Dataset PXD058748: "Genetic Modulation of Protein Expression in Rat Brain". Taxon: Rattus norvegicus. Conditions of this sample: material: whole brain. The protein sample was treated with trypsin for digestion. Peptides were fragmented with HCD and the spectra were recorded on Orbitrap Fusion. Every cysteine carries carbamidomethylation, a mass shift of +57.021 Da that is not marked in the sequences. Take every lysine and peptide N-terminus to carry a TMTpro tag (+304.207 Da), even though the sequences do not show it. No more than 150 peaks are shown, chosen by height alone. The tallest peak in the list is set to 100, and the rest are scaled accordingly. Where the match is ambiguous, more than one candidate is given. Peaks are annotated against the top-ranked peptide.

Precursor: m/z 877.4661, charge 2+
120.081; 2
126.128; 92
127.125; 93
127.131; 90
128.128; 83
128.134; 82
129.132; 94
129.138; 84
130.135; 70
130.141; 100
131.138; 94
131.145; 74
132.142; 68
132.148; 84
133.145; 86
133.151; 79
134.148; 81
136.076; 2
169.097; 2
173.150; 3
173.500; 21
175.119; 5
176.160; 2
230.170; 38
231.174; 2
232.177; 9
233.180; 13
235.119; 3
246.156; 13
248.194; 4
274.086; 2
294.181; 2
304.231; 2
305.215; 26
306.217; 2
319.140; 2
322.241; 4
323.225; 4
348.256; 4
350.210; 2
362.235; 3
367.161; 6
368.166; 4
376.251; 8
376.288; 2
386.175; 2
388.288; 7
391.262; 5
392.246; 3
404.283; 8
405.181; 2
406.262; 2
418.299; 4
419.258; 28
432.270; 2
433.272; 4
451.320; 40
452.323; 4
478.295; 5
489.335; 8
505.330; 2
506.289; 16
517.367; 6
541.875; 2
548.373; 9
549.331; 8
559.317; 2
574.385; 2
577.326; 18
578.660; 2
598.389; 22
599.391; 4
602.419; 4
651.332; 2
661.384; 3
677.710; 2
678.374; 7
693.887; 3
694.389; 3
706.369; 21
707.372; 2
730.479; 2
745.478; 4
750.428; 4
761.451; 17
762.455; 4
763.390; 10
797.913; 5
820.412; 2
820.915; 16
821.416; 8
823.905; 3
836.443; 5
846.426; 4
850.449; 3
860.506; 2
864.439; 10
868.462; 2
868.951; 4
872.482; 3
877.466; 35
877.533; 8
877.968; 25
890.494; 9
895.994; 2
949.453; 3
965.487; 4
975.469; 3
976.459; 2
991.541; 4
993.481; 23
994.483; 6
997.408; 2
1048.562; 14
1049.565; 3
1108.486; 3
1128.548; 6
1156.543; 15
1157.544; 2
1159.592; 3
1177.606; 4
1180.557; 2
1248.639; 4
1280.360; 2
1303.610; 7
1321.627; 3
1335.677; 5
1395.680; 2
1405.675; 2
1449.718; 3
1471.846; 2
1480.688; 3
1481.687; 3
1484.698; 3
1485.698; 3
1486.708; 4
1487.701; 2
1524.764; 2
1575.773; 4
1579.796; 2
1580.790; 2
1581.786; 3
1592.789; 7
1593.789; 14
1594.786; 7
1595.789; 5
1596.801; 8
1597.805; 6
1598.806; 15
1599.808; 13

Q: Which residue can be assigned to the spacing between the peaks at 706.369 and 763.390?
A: That is a gap of 57.021, so it matches glycine (G) (residue mass 57.021).

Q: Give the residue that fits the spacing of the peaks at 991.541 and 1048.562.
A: Difference 57.021, in line with glycine (G) (residue mass 57.021).

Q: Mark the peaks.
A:
451.320 y(1) +K
598.389 y(2) +F
761.451 y(3) +Y
890.494 y(4) +E
991.541 y(5) +T
1048.562 y(6) +G
1177.606 y(7) +E
1248.639 y(8) +A
1335.677 y(9) +S
419.258 b(1) +N
506.289 b(2) +S
577.326 b(3) +A
706.369 b(4) +E
763.390 b(5) +G
864.439 b(6) +T
993.481 b(7) +E
1156.543 b(8) +Y
1303.610 b(9) +F
872.482 y(4)-H2O
1159.592 y(7)-H2O
559.317 b(3)-H2O
846.426 b(6)-H2O
975.469 b(7)-H2O
976.459 b(7)-NH3
391.262 a(1)
478.295 a(2)
549.331 a(3)
678.374 a(4)
836.443 a(6)
965.487 a(7)
1128.548 a(8)
868.462 prec-H2O²⁺
868.951 prec-NH3²⁺
877.466 prec²⁺
120.081 immonium F
136.076 immonium Y
305.215 whole tag
126.128 reporter
127.125 reporter
127.131 reporter
128.128 reporter
128.134 reporter
129.132 reporter
129.138 reporter
130.135 reporter
130.141 reporter
131.138 reporter
131.145 reporter
132.142 reporter
132.148 reporter
133.145 reporter
133.151 reporter
134.148 reporter
306.217 whole tag iso1
452.323 y(1) iso1
599.391 y(2) iso1
707.372 b(4) iso1
762.455 y(3) iso1
877.968 prec²⁺ iso1
994.483 b(7) iso1
1049.565 y(6) iso1
1157.544 b(8) iso1

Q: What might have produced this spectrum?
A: {"NSAEGTEYFK": 0.99}

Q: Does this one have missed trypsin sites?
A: No, none.

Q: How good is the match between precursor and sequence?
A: Taking 877.4663 as the calculated m/z, the error equals -0.2 ppm.

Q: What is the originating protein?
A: WASH complex subunit 4 (Washc4, A0ABK0LHS6), residues 983 to 992.